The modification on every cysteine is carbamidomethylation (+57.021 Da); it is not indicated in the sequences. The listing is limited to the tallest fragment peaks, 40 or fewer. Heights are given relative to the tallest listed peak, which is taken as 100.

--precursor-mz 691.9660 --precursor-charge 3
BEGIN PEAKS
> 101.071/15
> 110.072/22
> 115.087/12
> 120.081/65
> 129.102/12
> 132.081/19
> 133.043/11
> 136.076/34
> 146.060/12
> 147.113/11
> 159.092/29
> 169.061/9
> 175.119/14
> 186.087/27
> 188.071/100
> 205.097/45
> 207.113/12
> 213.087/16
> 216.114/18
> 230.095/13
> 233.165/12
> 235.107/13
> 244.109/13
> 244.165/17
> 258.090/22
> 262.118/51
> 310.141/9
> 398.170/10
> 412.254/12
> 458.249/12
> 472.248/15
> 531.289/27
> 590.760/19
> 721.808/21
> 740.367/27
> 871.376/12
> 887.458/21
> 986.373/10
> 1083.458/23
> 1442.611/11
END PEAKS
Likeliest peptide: GQFESHLRDCPDPCIGW
Probability correct: 90%
Elemental formula: C89H128N26O28S2 | Error: -3.4 ppm | Share of listed intensity explained: 40% | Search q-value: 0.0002 | From protein: Acid ceramidase (Asah1, Q9WV54) | Taxon: Mus musculus | Residues whose order the peaks leave open: G1-Q2, E4-D12, P13-I15
Assignments: 101.07 = immonium Q, 110.07 = immonium H, 120.08 = immonium F, 133.04 = immonium C(cam), 159.09 = immonium W, 169.06 = b2-NH3, 186.09 = b2, 205.10 = y1, 244.11 = y2-H2O, 262.12 = y2, 310.14 = int. PDP, 721.81 = b12²⁺, 871.38 = y14²⁺, 1442.61 = b12

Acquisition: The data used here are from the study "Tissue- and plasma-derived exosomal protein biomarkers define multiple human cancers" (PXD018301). Organisms in this study: Homo sapiens and Mus musculus. Digestion enzyme: trypsin. Spectra were acquired by HCD fragmentation.